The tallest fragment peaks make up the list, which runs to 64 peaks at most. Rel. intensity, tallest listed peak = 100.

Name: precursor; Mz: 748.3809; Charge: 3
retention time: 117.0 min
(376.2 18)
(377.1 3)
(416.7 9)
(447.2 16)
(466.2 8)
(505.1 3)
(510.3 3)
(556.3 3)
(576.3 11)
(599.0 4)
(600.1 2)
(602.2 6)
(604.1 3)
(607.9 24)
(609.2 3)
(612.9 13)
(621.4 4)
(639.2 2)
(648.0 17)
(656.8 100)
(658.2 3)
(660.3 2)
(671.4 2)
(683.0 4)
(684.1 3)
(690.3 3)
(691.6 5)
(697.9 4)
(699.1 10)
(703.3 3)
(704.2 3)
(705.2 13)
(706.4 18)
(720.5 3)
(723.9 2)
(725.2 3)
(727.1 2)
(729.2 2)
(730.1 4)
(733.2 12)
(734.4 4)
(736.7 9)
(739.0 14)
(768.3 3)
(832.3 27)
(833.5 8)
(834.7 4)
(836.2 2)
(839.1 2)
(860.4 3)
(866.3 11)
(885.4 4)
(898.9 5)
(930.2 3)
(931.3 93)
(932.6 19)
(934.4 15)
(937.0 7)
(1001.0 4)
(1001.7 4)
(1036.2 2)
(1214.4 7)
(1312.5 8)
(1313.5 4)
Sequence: [TMT6plex]-GESVMVVPT[Phospho]LSEEEAK[TMT6plex]
Probability: 0.60
Runners-up: [TMT6plex]-GESVMVVPTLS[Phospho]EEEAK[TMT6plex] [0.40]
Neutral mass: 2242.121 Da
Peak assignments, taking the likeliest candidate:
(376.2 18) (y_1)
(377.1 3) (y_1 isotope)
(416.7 9) (b_6^2+)
(447.2 16) (y_2)
(466.2 8) (b_7^2+)
(505.1 3) (?)
(510.3 3) (?)
(556.3 3) (b_9-H3PO4^2+)
(576.3 11) (y_3)
(599.0 4) (?)
(600.1 2) (?)
(602.2 6) (b_4)
(604.1 3) (?)
(607.9 24) (y_9-H3PO4^2+ or y_8^2+)
(609.2 3) (?)
(612.9 13) (b_10-H3PO4^2+)
(621.4 4) (?)
(639.2 2) (?)
(648.0 17) (?)
(656.8 100) (y_9^2+)
(658.2 3) (?)
(660.3 2) (?)
(671.4 2) (?)
(683.0 4) (?)
(684.1 3) (?)
(690.3 3) (?)
(691.6 5) (?)
(697.9 4) (?)
(699.1 10) (?)
(703.3 3) (?)
(704.2 3) (?)
(705.2 13) (y_4)
(706.4 18) (y_10^2+)
(720.5 3) (?)
(723.9 2) (?)
(725.2 3) (?)
(727.1 2) (?)
(729.2 2) (?)
(730.1 4) (?)
(733.2 12) (b_5)
(734.4 4) (b_5 isotope)
(736.7 9) (?)
(739.0 14) (?)
(768.3 3) (?)
(832.3 27) (b_6)
(833.5 8) (b_6 isotope)
(834.7 4) (?)
(836.2 2) (?)
(839.1 2) (?)
(860.4 3) (?)
(866.3 11) (?)
(885.4 4) (b_15-H3PO4^2+)
(898.9 5) (b_14^2+)
(930.2 3) (?)
(931.3 93) (b_7)
(932.6 19) (?)
(934.4 15) (b_15^2+)
(937.0 7) (?)
(1001.0 4) (?)
(1001.7 4) (?)
(1036.2 2) (?)
(1214.4 7) (y_9-H3PO4)
(1312.5 8) (y_9)
(1313.5 4) (?)

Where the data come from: Organism(s): Mus musculus. Experimental condition: strain: Collaborative Cross strains (mixed in multiplex); material: liver; treatment: fasted 6 hours; extract: Fe-NTA phosphopeptide enrichment; multiplexed samples: male and female mice of 58 Collaborative Cross strains plus pooled reference. Peptides were produced with trypsin as the protease. Peptides were fragmented with CID. Fragments were measured at unit resolution, so match them within 0.5 m/z.